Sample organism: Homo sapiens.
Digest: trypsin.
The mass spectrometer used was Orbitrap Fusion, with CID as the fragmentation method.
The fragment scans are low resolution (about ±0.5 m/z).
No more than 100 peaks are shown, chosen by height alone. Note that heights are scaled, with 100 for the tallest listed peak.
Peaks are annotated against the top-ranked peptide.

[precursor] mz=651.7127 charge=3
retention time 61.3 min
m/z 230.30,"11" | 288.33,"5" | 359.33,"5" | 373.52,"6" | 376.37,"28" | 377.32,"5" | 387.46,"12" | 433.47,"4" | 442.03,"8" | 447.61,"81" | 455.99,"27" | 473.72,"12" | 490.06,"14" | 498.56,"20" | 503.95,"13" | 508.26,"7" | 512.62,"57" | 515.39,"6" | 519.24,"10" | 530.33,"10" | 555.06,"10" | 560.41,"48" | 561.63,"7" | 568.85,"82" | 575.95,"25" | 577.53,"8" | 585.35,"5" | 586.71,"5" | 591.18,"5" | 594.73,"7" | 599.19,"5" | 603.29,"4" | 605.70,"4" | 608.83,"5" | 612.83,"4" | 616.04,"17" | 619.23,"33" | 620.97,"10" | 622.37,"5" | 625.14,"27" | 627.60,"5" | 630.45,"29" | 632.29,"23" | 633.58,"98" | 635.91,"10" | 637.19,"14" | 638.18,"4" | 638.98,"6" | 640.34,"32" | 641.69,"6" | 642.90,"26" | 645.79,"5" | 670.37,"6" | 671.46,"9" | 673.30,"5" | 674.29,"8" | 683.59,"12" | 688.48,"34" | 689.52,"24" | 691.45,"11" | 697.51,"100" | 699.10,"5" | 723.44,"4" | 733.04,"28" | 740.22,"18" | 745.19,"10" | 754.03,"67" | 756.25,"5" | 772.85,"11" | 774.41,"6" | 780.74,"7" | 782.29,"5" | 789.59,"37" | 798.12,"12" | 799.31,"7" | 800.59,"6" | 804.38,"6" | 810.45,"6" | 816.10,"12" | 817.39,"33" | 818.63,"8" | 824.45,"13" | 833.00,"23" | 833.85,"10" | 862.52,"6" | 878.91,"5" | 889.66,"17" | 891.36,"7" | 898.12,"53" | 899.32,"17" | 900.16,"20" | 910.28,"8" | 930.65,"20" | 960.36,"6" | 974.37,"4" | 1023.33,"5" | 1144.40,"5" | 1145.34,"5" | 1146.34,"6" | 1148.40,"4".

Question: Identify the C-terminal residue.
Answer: Lysine, K.

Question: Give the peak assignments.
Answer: 376.37 (y1); 377.32 (y1 isotope); 387.46 (b4++); 447.61 (y2); 455.99 (b5++); 512.62 (b6++); 515.39 (b2); 560.41 (y3); 568.85 (b7++); 633.58 (b8++); 671.46 (y4-NH3); 688.48 (y4); 697.51 (b9++); 754.03 (b10++); 789.59 (b11++); 798.12 (y11++); 817.39 (y5); 930.65 (y6)

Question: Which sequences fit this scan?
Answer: [+229.1629]-EREEHLLEQLAK[+229.1629]
Confidence in the match: 99%
Next best: nothing close

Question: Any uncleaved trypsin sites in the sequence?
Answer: Yes: after R2 (1 in all).

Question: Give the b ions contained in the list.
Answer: b2, b4, b5, b6, b7, b8, b9, b10 and b11.

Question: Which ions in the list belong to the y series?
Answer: y1, y2, y3, y4, y5, y6 and y11.

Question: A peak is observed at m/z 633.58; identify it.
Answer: m/z 633.58 is b8++: the first 8 residues (EREEHLLE), charge 2+.